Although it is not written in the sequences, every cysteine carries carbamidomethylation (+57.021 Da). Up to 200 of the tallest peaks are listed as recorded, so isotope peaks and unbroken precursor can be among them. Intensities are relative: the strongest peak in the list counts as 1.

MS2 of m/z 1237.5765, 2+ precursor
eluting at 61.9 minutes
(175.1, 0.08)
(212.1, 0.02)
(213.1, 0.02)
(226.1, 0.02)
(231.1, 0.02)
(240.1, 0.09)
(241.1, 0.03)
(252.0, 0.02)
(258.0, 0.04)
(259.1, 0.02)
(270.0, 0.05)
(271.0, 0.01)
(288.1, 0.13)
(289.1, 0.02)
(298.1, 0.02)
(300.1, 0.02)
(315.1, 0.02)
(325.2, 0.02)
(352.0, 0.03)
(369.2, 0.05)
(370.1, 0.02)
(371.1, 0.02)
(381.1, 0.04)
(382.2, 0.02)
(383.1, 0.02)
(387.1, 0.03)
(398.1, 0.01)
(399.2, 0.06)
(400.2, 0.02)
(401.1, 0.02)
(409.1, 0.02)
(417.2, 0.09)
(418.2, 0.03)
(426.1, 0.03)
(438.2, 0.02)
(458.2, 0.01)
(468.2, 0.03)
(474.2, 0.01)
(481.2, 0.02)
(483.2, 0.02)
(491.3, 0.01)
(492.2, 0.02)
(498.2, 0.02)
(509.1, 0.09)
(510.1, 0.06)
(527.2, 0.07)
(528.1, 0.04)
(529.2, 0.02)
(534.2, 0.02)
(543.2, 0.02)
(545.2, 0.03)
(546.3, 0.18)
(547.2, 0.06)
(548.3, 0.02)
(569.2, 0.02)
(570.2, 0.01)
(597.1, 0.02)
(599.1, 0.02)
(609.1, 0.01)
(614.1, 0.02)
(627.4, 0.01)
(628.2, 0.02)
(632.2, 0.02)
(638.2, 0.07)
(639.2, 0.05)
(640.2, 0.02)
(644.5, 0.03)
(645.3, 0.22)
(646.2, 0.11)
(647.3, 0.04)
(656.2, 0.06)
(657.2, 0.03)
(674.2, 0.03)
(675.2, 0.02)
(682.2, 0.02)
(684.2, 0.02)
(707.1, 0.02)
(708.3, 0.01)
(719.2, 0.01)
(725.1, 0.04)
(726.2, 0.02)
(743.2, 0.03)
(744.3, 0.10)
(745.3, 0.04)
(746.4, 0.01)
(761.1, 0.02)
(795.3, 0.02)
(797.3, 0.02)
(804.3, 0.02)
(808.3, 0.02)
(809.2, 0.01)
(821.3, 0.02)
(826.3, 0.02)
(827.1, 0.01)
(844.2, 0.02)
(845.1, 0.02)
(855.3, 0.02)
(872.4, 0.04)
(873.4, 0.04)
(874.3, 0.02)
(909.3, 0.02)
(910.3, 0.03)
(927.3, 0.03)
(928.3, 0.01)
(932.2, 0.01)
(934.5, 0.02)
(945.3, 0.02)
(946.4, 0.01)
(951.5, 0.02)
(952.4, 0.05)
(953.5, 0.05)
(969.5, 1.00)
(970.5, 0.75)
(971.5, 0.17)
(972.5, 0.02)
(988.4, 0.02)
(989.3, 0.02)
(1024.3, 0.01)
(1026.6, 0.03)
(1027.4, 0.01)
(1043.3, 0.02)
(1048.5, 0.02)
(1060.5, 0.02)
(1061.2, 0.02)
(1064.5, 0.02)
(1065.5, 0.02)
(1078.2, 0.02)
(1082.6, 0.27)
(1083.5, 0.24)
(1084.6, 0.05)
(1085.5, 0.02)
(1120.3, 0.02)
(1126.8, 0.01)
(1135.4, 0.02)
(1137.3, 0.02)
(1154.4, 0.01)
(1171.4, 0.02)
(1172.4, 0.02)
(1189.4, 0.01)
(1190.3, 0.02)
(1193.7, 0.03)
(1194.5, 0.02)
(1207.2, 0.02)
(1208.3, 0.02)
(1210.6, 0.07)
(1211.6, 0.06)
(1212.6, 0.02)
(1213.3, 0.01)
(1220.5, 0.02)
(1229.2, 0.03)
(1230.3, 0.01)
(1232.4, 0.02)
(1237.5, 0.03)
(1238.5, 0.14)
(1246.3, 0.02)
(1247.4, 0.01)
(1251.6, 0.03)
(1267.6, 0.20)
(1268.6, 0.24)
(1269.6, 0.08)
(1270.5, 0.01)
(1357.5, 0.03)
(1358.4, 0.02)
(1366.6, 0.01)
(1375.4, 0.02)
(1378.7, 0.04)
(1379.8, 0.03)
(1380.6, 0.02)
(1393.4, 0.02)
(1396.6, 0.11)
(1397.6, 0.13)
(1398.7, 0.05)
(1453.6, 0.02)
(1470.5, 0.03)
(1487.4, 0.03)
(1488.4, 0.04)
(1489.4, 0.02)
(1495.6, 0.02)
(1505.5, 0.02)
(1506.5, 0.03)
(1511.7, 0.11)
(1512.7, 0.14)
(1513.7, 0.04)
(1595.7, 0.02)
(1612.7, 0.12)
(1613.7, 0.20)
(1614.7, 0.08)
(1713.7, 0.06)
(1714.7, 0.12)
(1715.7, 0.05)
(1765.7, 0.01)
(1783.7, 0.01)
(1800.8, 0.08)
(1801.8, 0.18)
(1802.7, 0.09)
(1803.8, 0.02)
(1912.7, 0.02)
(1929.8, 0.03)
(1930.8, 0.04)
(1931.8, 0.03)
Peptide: EQEGTESTTDEGQLPQVVEELR
P(correct): 0.99
Calculated mass: 2473.1456 Da; Precursor mass error: -2.9 ppm; Explained intensity: 49%; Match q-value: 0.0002; Protein: Obscurin (OBSCN, Q5VST9); Taxon: Homo sapiens; Observed mass: 2473.138 Da
Fragment annotation:
175.1,y1+
240.1,b2-H2O+
258.0,b2+
288.1,y2+
369.2,b3-H2O+
387.1,b3+
399.2,y3-H2O+
417.2,y3+
418.2,y3+ 13C
426.1,b4-H2O+
527.2,b5-H2O+
545.2,b5+
546.3,y4+
547.2,y4+ 13C
645.3,y5+
656.2,b6-H2O+
674.2,b6+
675.2,b6+ 13C
743.2,b7-H2O+
744.3,y6+
745.3,y6+ 13C
872.4,y7+
952.4,y8-NH3+
969.5,y8+
970.5,y8+ 13C
1060.5,b10-H2O+
1061.2,b10-NH3+
1064.5,y9-H2O+
1082.6,y9+
1193.7,y10-NH3+
1194.5,y10-NH3+ 13C
1210.6,y10+
1211.6,y10+ 13C
1246.3,b12-H2O+
1267.6,y11+
1378.7,y12-H2O+
1379.8,y12-H2O+ 13C
1396.6,y12+
1511.7,y13+
1612.7,y14+
1800.8,y16+
1801.8,a17+
1929.8,y17+
1930.8,y17+ 13C

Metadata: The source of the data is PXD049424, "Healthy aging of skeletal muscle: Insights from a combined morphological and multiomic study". In terms of species, the sample is from Homo sapiens. The sample: material: skeletal muscle biopsy; clinical group: healthy (no neuromuscular disorder); extract: whole tissue protein lysate, tryptic digest. Peptides were generated by digestion with trypsin. Acquired on Orbitrap Fusion Lumos with HCD. Low-resolution MS/MS; allow 0.5 m/z on fragment masses.